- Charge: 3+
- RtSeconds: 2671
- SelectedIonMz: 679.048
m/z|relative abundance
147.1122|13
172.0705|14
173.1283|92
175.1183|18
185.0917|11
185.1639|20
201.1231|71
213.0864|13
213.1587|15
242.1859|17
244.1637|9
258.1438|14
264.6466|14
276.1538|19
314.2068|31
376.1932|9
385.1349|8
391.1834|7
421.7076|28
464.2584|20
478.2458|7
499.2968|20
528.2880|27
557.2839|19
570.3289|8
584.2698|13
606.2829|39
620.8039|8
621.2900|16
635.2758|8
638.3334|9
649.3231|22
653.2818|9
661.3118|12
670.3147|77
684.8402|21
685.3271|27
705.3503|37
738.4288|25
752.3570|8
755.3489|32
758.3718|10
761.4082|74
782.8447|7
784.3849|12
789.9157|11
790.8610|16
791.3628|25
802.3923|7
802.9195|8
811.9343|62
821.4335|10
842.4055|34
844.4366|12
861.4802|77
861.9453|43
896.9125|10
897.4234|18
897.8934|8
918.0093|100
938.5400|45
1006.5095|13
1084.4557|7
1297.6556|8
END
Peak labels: y1+ +R at 175.1183 | y6+ at 528.2880 | y6++ at 264.6466 | y8+ +PL at 738.4288 | y10+ +TV at 938.5400 | y15++ at 761.4082 | y16++ +T at 811.9343 | y18++ +IV at 918.0093 | b2+ +TV at 201.1231 | b3+ +I at 314.2068 | a2+ at 173.1283 | internal-PS at 185.0917 | internal-VI-CO at 185.1639 | internal-VI at 213.1587 | internal-PSQRDT at 685.3271
Match: TVIVTPSQRDTVPLPAGGAR
Probability: 90%
Also possible: none in contention
PTMs: none
Explained intensity: 42%
Backbone bonds with an ion: 8 of 19
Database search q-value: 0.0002
Protein's organism: Bos taurus
Measured neutral mass: 2034.122 Da
Order not shown by the fragments: T1-V2, P6-D10, T11-V12, P13-L14, P15-A19

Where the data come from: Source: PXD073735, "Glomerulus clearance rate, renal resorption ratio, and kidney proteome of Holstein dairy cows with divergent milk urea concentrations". Sampled organism(s): Bos taurus. Recorded for this sample: strain: German Holstein; material: kidney cortex and medulla; medium: total mixed ration, 15% crude protein. The proteins had been digested by trypsin. Instrument = Q Exactive HF.